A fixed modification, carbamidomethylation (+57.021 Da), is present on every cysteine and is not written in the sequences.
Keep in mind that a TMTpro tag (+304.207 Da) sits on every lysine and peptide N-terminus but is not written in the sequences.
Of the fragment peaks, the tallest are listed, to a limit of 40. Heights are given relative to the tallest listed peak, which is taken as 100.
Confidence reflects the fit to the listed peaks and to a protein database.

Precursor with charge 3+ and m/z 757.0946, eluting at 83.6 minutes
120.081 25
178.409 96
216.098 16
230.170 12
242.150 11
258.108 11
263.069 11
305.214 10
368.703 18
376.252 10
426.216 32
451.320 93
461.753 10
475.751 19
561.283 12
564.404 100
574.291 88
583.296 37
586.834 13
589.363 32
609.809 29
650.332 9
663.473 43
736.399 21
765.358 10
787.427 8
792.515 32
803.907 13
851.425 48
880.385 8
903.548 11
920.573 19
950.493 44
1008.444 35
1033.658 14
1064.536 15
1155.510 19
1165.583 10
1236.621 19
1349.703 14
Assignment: AGGVM[Oxidation]DVNTALQEVLK
Reliability: 0.99
Lower-ranked matches: n/a
Bonds covered: 13 of 15
From protein: Small ribosomal subunit protein eS12 (RPS12, P25398)
Location: 8-23
Taxon: Homo sapiens
Precursor neutral mass: 2268.262 Da
Fragment ions:
120.081 25 unassigned
178.409 96 unassigned
216.098 16 internal NT
230.170 12 unassigned
242.150 11 internal LQ
258.108 11 internal QE
263.069 11 internal M[Oxidation]D
305.214 10 tag ion
368.703 18 unassigned
376.252 10 b1
426.216 32 unassigned
451.320 93 y1
461.753 10 unassigned
475.751 19 unassigned
561.283 12 unassigned
564.404 100 y2
574.291 88 unassigned
583.296 37 unassigned
586.834 13 unassigned
589.363 32 b4
609.809 29 unassigned
650.332 9 unassigned
663.473 43 y3
736.399 21 b5
765.358 10 unassigned
787.427 8 b6-CH4SO
792.515 32 y4
803.907 13 unassigned
851.425 48 b6
880.385 8 unassigned
903.548 11 y5-NH3
920.573 19 y5
950.493 44 b7
1008.444 35 unassigned
1033.658 14 y6
1064.536 15 b8
1155.510 19 unassigned
1165.583 10 b9
1236.621 19 b10
1349.703 14 b11

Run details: Organism(s): Homo sapiens. Experimental condition: strain: HCT116; material: cell lysate; extract: soluble fraction after 48-58 °C heat gradient; multiplexed treatments: water control, O-acetyl-ADP-ribose, ADP-ribose, nicotinamide, NAD, AMP (1 mM each). The digest was prepared with trypsin. The mass spectrometer used was Orbitrap Fusion Lumos, with HCD as the fragmentation method.